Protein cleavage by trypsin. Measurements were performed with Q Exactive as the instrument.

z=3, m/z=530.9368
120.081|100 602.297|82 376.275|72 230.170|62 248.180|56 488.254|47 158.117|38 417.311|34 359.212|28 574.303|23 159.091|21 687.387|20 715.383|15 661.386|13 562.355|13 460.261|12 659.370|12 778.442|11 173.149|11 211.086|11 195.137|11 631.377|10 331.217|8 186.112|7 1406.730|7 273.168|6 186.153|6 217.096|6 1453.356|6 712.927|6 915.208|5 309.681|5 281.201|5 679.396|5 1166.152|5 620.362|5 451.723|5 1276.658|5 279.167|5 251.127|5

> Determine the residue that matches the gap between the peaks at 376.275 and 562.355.
Gap of 186.080 observed, consistent with residue mass 186.079 for tryptophan (W).

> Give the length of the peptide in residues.
It has 8 residues.

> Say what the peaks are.
376.275	y1
562.355	y2
359.212	b1
488.254	b2
602.297	b3
715.383	b4
273.168	y2-NH3++
631.377	y3-H3PO4
778.442	y4-H3PO4
331.217	a1
460.261	a2
574.303	a3
687.387	a4
120.081	imm(F)
159.091	imm(W)
230.170	whole tag

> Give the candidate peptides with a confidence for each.
[TMT6plex]-EENLFS[Phospho]WK[TMT6plex] - 99%

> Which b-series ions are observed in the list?
b1, b2, b3 and b4.